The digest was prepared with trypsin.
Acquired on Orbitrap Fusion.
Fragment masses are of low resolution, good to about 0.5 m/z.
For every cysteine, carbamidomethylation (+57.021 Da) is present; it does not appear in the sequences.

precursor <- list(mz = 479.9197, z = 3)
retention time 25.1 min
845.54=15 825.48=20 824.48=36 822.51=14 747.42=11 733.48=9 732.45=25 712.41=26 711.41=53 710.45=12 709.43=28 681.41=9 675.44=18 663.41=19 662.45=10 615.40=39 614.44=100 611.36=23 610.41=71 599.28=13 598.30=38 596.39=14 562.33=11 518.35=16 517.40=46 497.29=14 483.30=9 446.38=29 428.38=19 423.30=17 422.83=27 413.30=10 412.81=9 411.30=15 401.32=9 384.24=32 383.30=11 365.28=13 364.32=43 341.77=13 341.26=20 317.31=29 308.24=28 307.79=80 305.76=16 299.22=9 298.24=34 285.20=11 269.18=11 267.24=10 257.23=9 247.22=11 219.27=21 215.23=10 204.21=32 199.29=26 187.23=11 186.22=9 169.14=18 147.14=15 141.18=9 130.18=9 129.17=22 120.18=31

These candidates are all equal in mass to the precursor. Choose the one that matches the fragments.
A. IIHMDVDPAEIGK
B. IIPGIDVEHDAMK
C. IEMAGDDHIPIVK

Choice A, IIHMDVDPAEIGK. Number of matched b and y ions: 15 for A, 3 for B and 8 for C.

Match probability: 99%
Marked peaks:
y1-H2O	129.17
y1	147.14
y2-H2O	186.22
y2-NH3	187.23
a2	199.29
y2	204.21
b5 2+	305.76
y6 2+	307.79
y3	317.31
b3	364.32
b7 2+	412.81
y4-H2O	428.38
y4	446.38
y5	517.40
y5 M+1	518.35
b5	610.41
b5 M+1	611.36
y6	614.44
y6 M+1	615.40
b6	709.43
b6 M+1	710.45
b7	824.48
b7 M+1	825.48